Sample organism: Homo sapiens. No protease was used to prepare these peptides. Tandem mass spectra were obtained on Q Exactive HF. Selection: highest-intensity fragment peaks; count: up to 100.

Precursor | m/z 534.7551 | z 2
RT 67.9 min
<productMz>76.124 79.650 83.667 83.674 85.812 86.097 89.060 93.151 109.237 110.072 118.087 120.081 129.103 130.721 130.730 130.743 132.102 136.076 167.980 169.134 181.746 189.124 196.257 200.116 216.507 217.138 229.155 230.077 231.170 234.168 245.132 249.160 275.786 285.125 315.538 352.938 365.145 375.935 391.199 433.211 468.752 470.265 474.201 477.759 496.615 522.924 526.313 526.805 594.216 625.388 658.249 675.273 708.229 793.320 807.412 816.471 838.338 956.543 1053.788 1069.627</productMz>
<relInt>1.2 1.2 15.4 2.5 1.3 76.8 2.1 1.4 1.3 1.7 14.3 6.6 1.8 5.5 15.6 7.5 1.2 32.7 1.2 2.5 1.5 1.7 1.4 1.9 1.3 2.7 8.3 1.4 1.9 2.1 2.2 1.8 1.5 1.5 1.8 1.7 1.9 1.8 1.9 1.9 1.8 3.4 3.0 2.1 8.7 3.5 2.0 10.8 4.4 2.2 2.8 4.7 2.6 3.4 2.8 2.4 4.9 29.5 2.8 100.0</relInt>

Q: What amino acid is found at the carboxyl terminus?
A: Valine (V).

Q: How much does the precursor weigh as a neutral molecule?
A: 1067.496 Da [(m/z − 1.00728) × 2].

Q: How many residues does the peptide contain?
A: Number of residues: 9.

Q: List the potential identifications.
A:
1) IMNDSNYIV | 98%

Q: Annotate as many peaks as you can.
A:
86.097  immonium L/I
118.087  y1
136.076  immonium Y
217.138  a2
231.170  y2
245.132  b2
365.145  int(SNY)
391.199  int(NYI)
474.201  b4
658.249  b6-NH3
675.273  b6
838.338  b7

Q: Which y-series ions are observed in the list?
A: y1 and y2.

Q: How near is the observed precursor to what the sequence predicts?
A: A theoretical m/z of 534.7551 puts the error at -0.1 ppm.

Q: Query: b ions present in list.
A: b2, b4, b6 and b7.

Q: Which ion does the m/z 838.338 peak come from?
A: m/z 838.338 is b7: the first 7 residues (IMNDSNY), charge 1+.